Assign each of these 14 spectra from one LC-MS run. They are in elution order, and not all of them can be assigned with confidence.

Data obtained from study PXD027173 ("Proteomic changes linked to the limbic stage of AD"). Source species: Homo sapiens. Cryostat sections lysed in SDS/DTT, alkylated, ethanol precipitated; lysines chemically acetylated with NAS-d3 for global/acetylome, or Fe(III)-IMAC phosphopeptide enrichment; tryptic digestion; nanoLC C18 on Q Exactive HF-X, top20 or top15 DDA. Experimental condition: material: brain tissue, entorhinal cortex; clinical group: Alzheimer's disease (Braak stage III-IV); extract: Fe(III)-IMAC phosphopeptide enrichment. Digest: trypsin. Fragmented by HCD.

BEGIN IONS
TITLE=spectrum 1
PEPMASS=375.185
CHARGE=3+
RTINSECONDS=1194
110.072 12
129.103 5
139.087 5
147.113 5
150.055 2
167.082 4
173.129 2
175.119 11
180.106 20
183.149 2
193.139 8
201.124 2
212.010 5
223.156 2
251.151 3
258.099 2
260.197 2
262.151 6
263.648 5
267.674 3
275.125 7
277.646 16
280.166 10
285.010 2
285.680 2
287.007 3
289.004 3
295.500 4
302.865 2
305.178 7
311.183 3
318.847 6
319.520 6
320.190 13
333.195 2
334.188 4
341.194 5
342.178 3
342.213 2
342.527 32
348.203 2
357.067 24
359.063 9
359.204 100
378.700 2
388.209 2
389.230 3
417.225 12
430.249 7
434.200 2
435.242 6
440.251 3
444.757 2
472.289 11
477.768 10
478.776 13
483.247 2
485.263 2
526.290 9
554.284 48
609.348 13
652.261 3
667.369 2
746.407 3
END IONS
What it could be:
- S[+79.9663]PIHHIPSR, 0.99
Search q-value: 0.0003; Measured neutral mass: 1122.533 Da; Specificity: one end was not made by the enzyme; Residues the ladder does not order: none
Assignments: 175.119 -> y1 | 262.151 -> y2 | 359.204 -> y3 | 180.106 -> y3++ | 472.289 -> y4 | 609.348 -> y5 | 305.178 -> y5++ | 746.407 -> y6 | 430.249 -> y7++ | 478.776 -> y8++ | 319.520 -> y8+++ | 652.261 -> b5 | 341.194 -> y3-H2O | 342.178 -> y3-NH3 | 167.082 -> b2-H3PO4 | 280.166 -> b3-H3PO4 | 417.225 -> b4-H3PO4 | 554.284 -> b5-H3PO4 | 277.646 -> b5-H3PO4++ | 667.369 -> b6-H3PO4 | 334.188 -> b6-H3PO4++ | 342.527 -> precursor-H3PO4+++ | 223.156 -> IH-CO internal | 251.151 -> IH internal | 275.125 -> HH internal | 348.203 -> PIH internal | 388.209 -> IHH internal | 485.263 -> PIHH internal | 110.072 -> Imm-H

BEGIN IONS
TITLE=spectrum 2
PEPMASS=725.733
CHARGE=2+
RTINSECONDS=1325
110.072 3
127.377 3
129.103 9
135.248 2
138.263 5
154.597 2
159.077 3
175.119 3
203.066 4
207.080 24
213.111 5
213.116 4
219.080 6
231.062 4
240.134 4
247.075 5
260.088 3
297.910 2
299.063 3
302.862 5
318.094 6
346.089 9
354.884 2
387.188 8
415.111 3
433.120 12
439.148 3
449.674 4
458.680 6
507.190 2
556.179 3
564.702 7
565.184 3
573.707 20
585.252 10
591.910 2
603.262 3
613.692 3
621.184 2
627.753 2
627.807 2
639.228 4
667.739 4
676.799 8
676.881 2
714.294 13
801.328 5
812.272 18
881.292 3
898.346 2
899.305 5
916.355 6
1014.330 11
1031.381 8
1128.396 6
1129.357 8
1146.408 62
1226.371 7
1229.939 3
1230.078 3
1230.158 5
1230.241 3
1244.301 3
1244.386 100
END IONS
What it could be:
- KEES[+79.9663]EESDDDMG, 0.98
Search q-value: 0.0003; Measured neutral mass: 1449.451 Da; Specificity: one end was not made by the enzyme; Residues the ladder does not order: K1-E3, S4-E6, M11-G12
Assignments: 207.080 -> y2 | 387.188 -> b3 | 812.272 -> b6 | 899.305 -> b7 | 1014.330 -> b8 | 1129.357 -> b9 | 565.184 -> b9++ | 1244.386 -> b10 | 621.184 -> y6-H2O | 240.134 -> b2-H2O | 585.252 -> b5-H3PO4 | 714.294 -> b6-H3PO4 | 801.328 -> b7-H3PO4 | 881.292 -> b7-H2O | 916.355 -> b8-H3PO4 | 458.680 -> b8-H3PO4++ | 1031.381 -> b9-H3PO4 | 556.179 -> b9-H2O++ | 1146.408 -> b10-H3PO4 | 1226.371 -> b10-H2O | 573.707 -> b10-H3PO4++ | 613.692 -> b10-H2O++ | 639.228 -> b11-H3PO4++ | 203.066 -> SD internal | 219.080 -> DM-CO internal | 231.062 -> DD internal | 247.075 -> DM internal | 318.094 -> SDD internal | 346.089 -> DDD internal | 433.120 -> SDDD internal

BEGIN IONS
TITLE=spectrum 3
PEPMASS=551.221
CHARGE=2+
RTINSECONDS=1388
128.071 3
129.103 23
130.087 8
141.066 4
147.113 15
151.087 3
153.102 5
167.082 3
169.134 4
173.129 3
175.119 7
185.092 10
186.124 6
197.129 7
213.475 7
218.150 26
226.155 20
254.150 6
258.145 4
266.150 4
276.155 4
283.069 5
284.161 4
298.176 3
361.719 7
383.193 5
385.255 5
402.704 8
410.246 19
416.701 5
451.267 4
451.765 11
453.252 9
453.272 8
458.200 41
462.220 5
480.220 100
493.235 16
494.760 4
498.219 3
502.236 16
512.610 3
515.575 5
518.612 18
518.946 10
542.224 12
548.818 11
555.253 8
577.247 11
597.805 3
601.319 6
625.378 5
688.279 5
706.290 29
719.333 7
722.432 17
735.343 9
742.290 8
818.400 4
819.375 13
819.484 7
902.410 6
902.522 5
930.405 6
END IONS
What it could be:
- TT[+79.9663]IEDEDAK, 0.70
- T[+79.9663]TIEDEDAK, 0.25
The doubt is over which residue is modified.
Measured neutral mass: 1100.427 Da
Assignments under the best match: 147.113 -> y1 | 218.150 -> y2 | 462.220 -> y4 | 577.247 -> y5 | 706.290 -> y6 | 819.375 -> y7 | 283.069 -> b2 | 129.103 -> y1-H2O | 130.087 -> y1-NH3 | 688.279 -> y6-H2O | 902.410 -> y8-H3PO4 | 185.092 -> b2-H3PO4 | 298.176 -> b3-H3PO4 | 502.236 -> precursor-H3PO4++

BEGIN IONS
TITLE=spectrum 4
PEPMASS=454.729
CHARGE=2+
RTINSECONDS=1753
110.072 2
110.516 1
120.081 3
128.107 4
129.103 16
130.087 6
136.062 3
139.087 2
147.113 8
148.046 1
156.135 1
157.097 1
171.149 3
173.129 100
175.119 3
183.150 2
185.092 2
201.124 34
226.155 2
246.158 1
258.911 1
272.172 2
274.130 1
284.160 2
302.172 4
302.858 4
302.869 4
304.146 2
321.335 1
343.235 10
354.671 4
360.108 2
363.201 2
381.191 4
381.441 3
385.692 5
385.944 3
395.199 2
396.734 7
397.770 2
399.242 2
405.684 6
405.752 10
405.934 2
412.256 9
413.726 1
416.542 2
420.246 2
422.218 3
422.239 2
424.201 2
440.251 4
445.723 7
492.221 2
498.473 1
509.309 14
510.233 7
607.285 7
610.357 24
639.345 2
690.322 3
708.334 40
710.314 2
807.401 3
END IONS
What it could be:
- TVTPS[+79.9663]PVK, 0.99
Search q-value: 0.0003; Measured neutral mass: 907.443 Da; Specificity: one end was not made by the enzyme; Residues the ladder does not order: P6-V7
Assignments: 147.113 -> y1 | 343.235 -> y3 | 510.233 -> y4 | 607.285 -> y5 | 304.146 -> y5++ | 708.334 -> y6 | 354.671 -> y6++ | 807.401 -> y7 | 201.124 -> b2 | 302.172 -> b3 | 129.103 -> y1-H2O | 130.087 -> y1-NH3 | 412.256 -> y4-H3PO4 | 492.221 -> y4-H2O | 509.309 -> y5-H3PO4 | 610.357 -> y6-H3PO4 | 690.322 -> y6-H2O | 395.199 -> y7-H2O++ | 284.160 -> b3-H2O | 173.129 -> a2 | 445.723 -> precursor-H2O++

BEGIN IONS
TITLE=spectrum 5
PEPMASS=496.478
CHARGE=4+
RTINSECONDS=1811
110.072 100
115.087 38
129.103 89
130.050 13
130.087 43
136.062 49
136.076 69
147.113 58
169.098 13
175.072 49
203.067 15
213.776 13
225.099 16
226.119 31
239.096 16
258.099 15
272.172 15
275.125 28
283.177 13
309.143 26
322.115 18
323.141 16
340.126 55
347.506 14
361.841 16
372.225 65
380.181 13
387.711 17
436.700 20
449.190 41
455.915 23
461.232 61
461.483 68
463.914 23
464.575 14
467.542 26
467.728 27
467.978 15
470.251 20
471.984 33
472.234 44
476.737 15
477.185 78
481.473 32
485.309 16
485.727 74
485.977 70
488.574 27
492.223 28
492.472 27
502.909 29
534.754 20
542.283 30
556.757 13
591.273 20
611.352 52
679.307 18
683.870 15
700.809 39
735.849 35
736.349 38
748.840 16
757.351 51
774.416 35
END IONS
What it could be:
- DSHHPARTAHYGS[+79.9663]LPQK via the M+1 peak, 0.90
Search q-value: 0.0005; Measured neutral mass: 1981.883 Da (M+1 peak); Residues the ladder does not order: D1-S2, P5-A6, T8-H10, Y11-S13, P15-Q16
Assignments: 147.113 -> y1 | 372.225 -> y3 | 485.309 -> y4 | 436.700 -> y7++ | 591.273 -> y10++ | 203.067 -> b2 | 340.126 -> b3 | 477.185 -> b4 | 239.096 -> b4++ | 323.141 -> b6++ | 129.103 -> y1-H2O | 130.087 -> y1-NH3 | 611.352 -> y6-H3PO4 | 774.416 -> y7-H3PO4 | 387.711 -> y7-H3PO4++ | 542.283 -> y10-H3PO4++ | 322.115 -> b3-H2O | 175.072 -> a2 | 449.190 -> a4 | 110.072 -> Imm-H | 136.076 -> Imm-Y

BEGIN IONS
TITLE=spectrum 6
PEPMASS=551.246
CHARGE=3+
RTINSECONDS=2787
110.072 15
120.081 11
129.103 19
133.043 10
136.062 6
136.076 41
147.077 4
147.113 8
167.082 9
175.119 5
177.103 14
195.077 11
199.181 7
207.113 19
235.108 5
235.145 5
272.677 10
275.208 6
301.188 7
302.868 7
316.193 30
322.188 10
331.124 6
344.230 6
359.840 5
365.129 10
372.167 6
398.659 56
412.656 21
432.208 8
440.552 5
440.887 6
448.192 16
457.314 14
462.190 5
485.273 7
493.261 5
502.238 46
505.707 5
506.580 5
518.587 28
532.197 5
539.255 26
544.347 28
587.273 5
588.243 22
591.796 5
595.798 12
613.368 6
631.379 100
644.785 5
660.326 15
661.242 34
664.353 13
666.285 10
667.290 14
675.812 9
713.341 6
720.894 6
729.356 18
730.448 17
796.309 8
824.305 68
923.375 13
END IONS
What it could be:
- SFHC[+57.0215]EYVSSLS[+79.9663]KK, 0.98
Measured neutral mass: 1650.716 Da; Specificity: one end was not made by the enzyme; Residues the ladder does not order: S1-F2, S9-S11
Assignments: 147.113 -> y1 | 275.208 -> y2 | 729.356 -> y6 | 235.108 -> b2 | 372.167 -> b3 | 532.197 -> b4 | 661.242 -> b5 | 331.124 -> b5++ | 824.305 -> b6 | 412.656 -> b6++ | 923.375 -> b7 | 462.190 -> b7++ | 505.707 -> b8++ | 129.103 -> y1-H2O | 344.230 -> y3-H3PO4 | 457.314 -> y4-H3PO4 | 544.347 -> y5-H3PO4 | 272.677 -> y5-H3PO4++ | 631.379 -> y6-H3PO4 | 316.193 -> y6-H3PO4++ | 730.448 -> y7-H3PO4 | 591.796 -> y10-H3PO4++ | 660.326 -> y11-H3PO4++ | 207.113 -> a2 | 796.309 -> a6 | 518.587 -> precursor-H3PO4+++ | 110.072 -> Imm-H | 120.081 -> Imm-F | 133.043 -> Imm-C(cam) | 136.076 -> Imm-Y

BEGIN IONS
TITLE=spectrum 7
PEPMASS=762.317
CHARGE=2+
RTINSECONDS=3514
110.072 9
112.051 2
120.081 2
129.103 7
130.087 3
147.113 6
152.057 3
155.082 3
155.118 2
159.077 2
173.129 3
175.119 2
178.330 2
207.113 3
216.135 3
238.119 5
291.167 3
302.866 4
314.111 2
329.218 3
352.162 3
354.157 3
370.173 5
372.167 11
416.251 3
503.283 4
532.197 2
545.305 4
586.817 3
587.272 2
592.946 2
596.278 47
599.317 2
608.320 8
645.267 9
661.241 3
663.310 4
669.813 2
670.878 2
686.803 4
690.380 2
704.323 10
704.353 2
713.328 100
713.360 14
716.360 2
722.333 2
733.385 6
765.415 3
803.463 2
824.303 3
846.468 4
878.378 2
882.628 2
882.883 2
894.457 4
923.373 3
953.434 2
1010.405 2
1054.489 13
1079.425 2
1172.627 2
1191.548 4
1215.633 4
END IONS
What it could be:
- SFHC[+57.0215]EYVSSLS[+79.9663]K, 0.95
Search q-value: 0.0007; Measured neutral mass: 1522.619 Da; Specificity: one end was not made by the enzyme; Residues the ladder does not order: S1-F2, S9-L10
Assignments: 147.113 -> y1 | 314.111 -> y2 | 645.267 -> y10++ | 372.167 -> b3 | 532.197 -> b4 | 661.241 -> b5 | 824.303 -> b6 | 923.373 -> b7 | 1010.405 -> b8 | 129.103 -> y1-H2O | 130.087 -> y1-NH3 | 216.135 -> y2-H3PO4 | 329.218 -> y3-H3PO4 | 416.251 -> y4-H3PO4 | 503.283 -> y5-H3PO4 | 765.415 -> y7-H3PO4 | 894.457 -> y8-H3PO4 | 1054.489 -> y9-H3PO4 | 1191.548 -> y10-H3PO4 | 596.278 -> y10-H3PO4++ | 669.813 -> y11-H3PO4++ | 354.157 -> b3-H2O | 1079.425 -> b9-H2O | 207.113 -> a2 | 713.328 -> precursor-H3PO4++ | 110.072 -> Imm-H | 120.081 -> Imm-F

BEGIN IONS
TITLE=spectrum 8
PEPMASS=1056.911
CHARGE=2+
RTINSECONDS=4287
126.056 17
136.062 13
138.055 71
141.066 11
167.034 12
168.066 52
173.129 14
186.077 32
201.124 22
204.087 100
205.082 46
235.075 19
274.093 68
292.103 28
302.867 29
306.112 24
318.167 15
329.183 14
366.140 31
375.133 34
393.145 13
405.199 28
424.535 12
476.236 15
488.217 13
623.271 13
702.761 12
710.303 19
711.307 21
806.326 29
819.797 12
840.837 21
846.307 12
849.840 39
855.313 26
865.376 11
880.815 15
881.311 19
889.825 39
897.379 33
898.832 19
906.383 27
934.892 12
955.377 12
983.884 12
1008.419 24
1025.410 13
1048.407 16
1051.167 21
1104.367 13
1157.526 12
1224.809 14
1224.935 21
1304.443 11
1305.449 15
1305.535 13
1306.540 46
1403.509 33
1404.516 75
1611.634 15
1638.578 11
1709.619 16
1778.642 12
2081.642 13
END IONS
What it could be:
- GHPQEES[+79.9663]EESNVSM[+15.9949]ASLGE, 0.70
- GHPQEESEES[+79.9663]NVSM[+15.9949]ASLGE, 0.20
The doubt is over which residue is modified.
Measured neutral mass: 2111.807 Da
Assignments under the best match: 205.082 -> y2 | 318.167 -> y3 | 405.199 -> y4 | 476.236 -> y5 | 623.271 -> y6 | 710.303 -> y7 | 1304.443 -> b11 | 1403.509 -> b12 | 906.383 -> y9-NH3 | 1305.535 -> b12-H3PO4 | 846.307 -> b15-NH3++ | 1305.449 -> b11 isotope

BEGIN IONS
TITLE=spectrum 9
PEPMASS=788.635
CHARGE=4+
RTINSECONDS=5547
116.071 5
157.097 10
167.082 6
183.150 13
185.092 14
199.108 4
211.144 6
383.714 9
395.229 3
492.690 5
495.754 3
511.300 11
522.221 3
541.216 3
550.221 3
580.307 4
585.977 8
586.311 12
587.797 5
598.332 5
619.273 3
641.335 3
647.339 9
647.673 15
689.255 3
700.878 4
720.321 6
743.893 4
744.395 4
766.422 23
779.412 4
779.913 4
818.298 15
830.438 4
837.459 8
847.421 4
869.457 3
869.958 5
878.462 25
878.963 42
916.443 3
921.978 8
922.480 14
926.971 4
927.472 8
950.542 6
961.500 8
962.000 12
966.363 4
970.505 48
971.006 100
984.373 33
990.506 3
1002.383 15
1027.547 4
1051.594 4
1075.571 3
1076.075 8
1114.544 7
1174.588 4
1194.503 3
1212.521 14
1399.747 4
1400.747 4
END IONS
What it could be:
- TPS[+79.9663]PPEEPSPLPSPTASPNHTLAPASPAPAR, 0.90
- T[+79.9663]PSPPEEPSPLPSPTASPNHTLAPASPAPAR, 0.05
The doubt is over which residue is modified.
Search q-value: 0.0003; Measured neutral mass: 3150.511 Da; Residues the ladder does not order: T1-P2, S3-E6, P8-S9, P10-L11, P14-T15, P18-H20, P24-A25, P27-R31
Assignments under the best match: 511.300 -> y5 | 598.332 -> y6 | 766.422 -> y8 | 383.714 -> y8++ | 837.459 -> y9 | 950.542 -> y10 | 1051.594 -> y11 | 1399.747 -> y14 | 743.893 -> y15++ | 779.412 -> y16++ | 878.462 -> y18++ | 585.977 -> y18+++ | 921.978 -> y19++ | 970.505 -> y20++ | 647.339 -> y20+++ | 1075.571 -> y22++ | 199.108 -> b2 | 689.255 -> b6 | 818.298 -> b7 | 1002.383 -> b9 | 1212.521 -> b11 | 586.311 -> y12-NH3++ | 869.457 -> y18-H2O++ | 961.500 -> y20-H2O++ | 962.000 -> y20-NH3++ | 720.321 -> b7-H3PO4 | 984.373 -> b9-H2O | 1114.544 -> b11-H3PO4 | 1194.503 -> b11-H2O | 157.097 -> PS-CO internal | 167.082 -> PS-H2O internal | 183.150 -> PL-CO internal | 185.092 -> PS internal | 211.144 -> PL internal | 395.229 -> PSPL internal | 647.673 -> y20+++ isotope | 744.395 -> y15++ isotope | 779.913 -> y16++ isotope | 869.958 -> y18-H2O++ isotope | 878.963 -> y18++ isotope | 922.480 -> y19++ isotope | 971.006 -> y20++ isotope | 1076.075 -> y22++ isotope | 1400.747 -> y14 isotope

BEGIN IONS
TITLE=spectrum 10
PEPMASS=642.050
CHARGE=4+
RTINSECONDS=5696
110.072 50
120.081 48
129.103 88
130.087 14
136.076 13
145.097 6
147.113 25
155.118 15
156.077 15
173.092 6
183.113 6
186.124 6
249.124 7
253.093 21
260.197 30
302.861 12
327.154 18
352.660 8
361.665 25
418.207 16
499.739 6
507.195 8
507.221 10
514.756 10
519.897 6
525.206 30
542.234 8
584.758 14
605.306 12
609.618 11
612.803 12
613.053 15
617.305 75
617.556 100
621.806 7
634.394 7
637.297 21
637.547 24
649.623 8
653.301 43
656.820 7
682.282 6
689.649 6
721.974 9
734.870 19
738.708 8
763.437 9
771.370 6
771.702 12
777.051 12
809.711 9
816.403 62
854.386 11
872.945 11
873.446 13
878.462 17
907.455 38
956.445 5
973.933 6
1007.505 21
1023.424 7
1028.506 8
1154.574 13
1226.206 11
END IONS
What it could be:
- HN[+0.9840]GTGGKS[+79.9663]IYGEKFEDENFILK via the M+1 peak, 0.90
Measured neutral mass: 2564.171 Da (M+1 peak); Residues the ladder does not order: G3-G6, G11-K13, F19-I20
Assignments: 147.113 -> y1 | 260.197 -> y2 | 634.394 -> y5 | 763.437 -> y6 | 878.462 -> y7 | 1007.505 -> y8 | 1154.574 -> y9 | 734.870 -> y12++ | 816.403 -> y13++ | 872.945 -> y14++ | 956.445 -> y15++ | 771.370 -> y20+++ | 809.711 -> y21+++ | 253.093 -> b2 | 525.206 -> b6 | 653.301 -> b7 | 327.154 -> b7++ | 519.897 -> b14+++ | 682.282 -> b18+++ | 129.103 -> y1-H2O | 130.087 -> y1-NH3 | 907.455 -> y15-H3PO4++ | 507.195 -> b6-H2O | 361.665 -> b8-H3PO4++ | 418.207 -> b9-H3PO4++ | 499.739 -> b10-H3PO4++ | 656.820 -> b13-H3PO4++ | 973.933 -> b18-H3PO4++ | 617.305 -> precursor-H3PO4++++ | 637.297 -> precursor-H2O++++ | 637.547 -> precursor-NH3++++ | 186.124 -> GK internal | 110.072 -> Imm-H | 120.081 -> Imm-F | 136.076 -> Imm-Y | 617.556 -> precursor-H3PO4++++ isotope | 771.702 -> y20+++ isotope | 873.446 -> y14++ isotope

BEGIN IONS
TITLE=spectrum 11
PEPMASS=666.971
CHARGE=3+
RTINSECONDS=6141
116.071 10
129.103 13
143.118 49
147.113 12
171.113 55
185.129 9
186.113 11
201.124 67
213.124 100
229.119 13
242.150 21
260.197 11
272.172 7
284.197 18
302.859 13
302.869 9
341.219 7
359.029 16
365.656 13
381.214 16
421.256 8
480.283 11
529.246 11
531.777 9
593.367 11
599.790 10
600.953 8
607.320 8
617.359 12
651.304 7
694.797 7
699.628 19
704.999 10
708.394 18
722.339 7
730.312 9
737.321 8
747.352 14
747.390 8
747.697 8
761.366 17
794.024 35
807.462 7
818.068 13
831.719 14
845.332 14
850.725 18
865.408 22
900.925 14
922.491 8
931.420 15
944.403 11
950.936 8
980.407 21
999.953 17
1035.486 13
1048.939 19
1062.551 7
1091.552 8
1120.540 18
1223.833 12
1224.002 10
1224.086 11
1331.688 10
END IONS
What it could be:
- VADGKS[+79.9663]VTGT[+79.9663]DVDIVFSK via the M+1 peak, 0.80
- VADGKS[+79.9663]VT[+79.9663]GTDVDIVFSK via the M+1 peak, 0.10
- VADGKSVT[+79.9663]GT[+79.9663]DVDIVFSK via the M+1 peak, 0.05
The doubt is over which residue is modified.
Measured neutral mass: 1997.891 Da (M+1 peak)
Assignments under the best match: 147.113 -> y1 | 381.214 -> y3 | 480.283 -> y4 | 593.367 -> y5 | 708.394 -> y6 | 807.462 -> y7 | 922.491 -> y8 | 171.113 -> b2 | 737.321 -> b7 | 129.103 -> y1-H2O | 1062.551 -> y10-H3PO4 | 531.777 -> y10-H3PO4++ | 865.408 -> y16-H3PO4++ | 900.925 -> y17-H3PO4++ | 143.118 -> a2

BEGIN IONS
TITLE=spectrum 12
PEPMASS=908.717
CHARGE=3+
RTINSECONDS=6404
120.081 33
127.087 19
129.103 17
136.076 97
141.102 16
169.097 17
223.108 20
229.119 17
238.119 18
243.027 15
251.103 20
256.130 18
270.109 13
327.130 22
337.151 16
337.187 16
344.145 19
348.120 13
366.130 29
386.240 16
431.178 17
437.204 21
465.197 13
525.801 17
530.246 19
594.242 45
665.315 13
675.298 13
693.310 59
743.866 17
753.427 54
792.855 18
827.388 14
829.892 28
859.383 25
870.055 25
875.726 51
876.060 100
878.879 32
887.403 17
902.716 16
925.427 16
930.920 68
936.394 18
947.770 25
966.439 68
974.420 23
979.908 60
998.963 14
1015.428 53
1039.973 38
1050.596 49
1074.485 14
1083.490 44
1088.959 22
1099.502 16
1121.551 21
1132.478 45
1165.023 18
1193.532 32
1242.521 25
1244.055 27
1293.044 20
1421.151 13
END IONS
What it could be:
- GPGDTSNFDDYEEEEIRVS[+79.9663]INEK via the M+1 peak, 0.60
Measured neutral mass: 2723.129 Da (M+1 peak)
Assignments: 859.383 -> y13++ | 974.420 -> y15++ | 327.130 -> b4 | 129.103 -> y1-H2O | 925.427 -> y15-H3PO4++ | 998.963 -> y16-H3PO4++ | 1099.502 -> y18-H3PO4++ | 127.087 -> a2 | 875.726 -> precursor-H3PO4+++ | 902.716 -> precursor-NH3+++ | 120.081 -> Imm-F | 136.076 -> Imm-Y | 876.060 -> precursor-H3PO4+++ isotope

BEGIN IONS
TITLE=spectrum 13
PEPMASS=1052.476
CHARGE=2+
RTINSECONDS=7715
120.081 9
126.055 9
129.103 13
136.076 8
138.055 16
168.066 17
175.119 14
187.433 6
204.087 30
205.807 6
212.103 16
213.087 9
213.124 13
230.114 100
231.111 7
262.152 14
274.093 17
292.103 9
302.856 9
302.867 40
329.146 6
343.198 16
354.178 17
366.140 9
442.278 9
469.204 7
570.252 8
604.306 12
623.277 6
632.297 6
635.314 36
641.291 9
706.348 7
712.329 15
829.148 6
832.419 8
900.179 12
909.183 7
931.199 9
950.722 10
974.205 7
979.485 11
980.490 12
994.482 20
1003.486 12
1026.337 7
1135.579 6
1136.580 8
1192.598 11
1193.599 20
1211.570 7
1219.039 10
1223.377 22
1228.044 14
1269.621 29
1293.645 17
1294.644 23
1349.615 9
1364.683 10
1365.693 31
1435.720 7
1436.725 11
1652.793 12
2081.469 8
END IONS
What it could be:
- GT[+79.9663]GGVDTAATGGVFDISNLDR via the M+1 peak, 0.55
- GTGGVDT[+79.9663]AATGGVFDISNLDR via the M+1 peak, 0.40
The doubt is over which residue is modified.
Measured neutral mass: 2102.937 Da (M+1 peak)
Assignments under the best match: 175.119 -> y1 | 604.306 -> y5 | 832.419 -> y7 | 979.485 -> y8 | 1135.579 -> y10 | 1192.598 -> y11 | 1293.645 -> y12 | 1364.683 -> y13 | 1435.720 -> y14 | 354.178 -> b5-H3PO4 | 469.204 -> b6-H3PO4 | 570.252 -> b7-H3PO4 | 641.291 -> b8-H3PO4 | 712.329 -> b9-H3PO4 | 120.081 -> Imm-F | 980.490 -> y8 isotope | 1136.580 -> y10 isotope | 1193.599 -> y11 isotope | 1294.644 -> y12 isotope | 1365.693 -> y13 isotope | 1436.725 -> y14 isotope

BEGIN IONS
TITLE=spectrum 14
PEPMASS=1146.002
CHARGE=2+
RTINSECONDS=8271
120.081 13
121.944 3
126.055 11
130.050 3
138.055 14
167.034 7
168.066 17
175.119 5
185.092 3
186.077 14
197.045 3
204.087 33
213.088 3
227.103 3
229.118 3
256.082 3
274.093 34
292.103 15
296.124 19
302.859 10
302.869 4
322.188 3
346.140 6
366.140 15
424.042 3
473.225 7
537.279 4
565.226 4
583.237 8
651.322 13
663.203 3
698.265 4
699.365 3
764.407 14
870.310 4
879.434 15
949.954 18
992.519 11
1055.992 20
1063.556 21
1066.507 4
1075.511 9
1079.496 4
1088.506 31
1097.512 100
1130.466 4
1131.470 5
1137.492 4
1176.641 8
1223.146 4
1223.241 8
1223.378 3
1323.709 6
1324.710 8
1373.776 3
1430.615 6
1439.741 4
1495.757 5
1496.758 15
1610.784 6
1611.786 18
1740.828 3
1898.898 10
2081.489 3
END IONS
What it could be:
- T[+79.9663]PDGTEN[+0.9840]GDFLALDLGGTNFR, 0.90
Measured neutral mass: 2289.989 Da; Residues the ladder does not order: T1-E6, G8-D9, T18-N19
Assignments: 175.119 -> y1 | 322.188 -> y2 | 537.279 -> y4 | 651.322 -> y6 | 764.407 -> y7 | 879.434 -> y8 | 992.519 -> y9 | 1063.556 -> y10 | 1176.641 -> y11 | 1323.709 -> y12 | 1495.757 -> y14 | 1610.784 -> y15 | 296.124 -> b3-H3PO4 | 583.237 -> b6-H3PO4 | 663.203 -> b6-H2O | 698.265 -> b7-H3PO4 | 870.310 -> b9-H3PO4 | 1130.466 -> b11-H3PO4 | 1137.492 -> precursor-NH3++ | 120.081 -> Imm-F | 1131.470 -> b11-H3PO4 isotope | 1324.710 -> y12 isotope